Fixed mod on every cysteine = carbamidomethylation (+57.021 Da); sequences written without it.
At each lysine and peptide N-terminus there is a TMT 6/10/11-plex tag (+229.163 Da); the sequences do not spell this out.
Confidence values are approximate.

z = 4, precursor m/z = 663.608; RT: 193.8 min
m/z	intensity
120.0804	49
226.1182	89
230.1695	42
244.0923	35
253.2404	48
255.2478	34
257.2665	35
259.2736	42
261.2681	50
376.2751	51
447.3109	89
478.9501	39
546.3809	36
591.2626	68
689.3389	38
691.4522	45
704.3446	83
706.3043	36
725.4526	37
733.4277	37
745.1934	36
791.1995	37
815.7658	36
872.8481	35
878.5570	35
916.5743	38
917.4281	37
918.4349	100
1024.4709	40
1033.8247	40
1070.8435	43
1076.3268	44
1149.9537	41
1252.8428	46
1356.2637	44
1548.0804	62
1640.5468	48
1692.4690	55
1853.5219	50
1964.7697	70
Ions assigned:
- 376.28: y1 +K
- 447.31: y2 +A
- 546.38: y3 +V
- 591.26: b3 +DMD
- 704.34: b4 +I
- 918.43: b6 +VD
- 120.08: F immonium
- 230.17: intact tag
Possible peptides: {"DMDIVDVNEAFAPQFLAVAK": "90%"}
Molecular formula: C115[13C]8H193N25[15N]2O35S | Monoisotopic mass: 2650.4082 Da | Share of listed intensity explained: 27% | Backbone bonds with an ion: 6 of 19 | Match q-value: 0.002 | Order not shown by the fragments: D1-D3, V5-D6, V7-A17

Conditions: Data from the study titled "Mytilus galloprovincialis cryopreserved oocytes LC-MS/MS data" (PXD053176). The sample is from Mytilus galloprovincialis. Sample details: material: oocytes; multiplexed conditions: seawater control, DMSO 1.5 M, ethylene glycol 1.5 M, each cryoprotectant with flash freezing or monitored slow freezing; fraction: 5. The protein sample was treated with trypsin for digestion. Mass spectrometer used: LTQ Orbitrap Elite.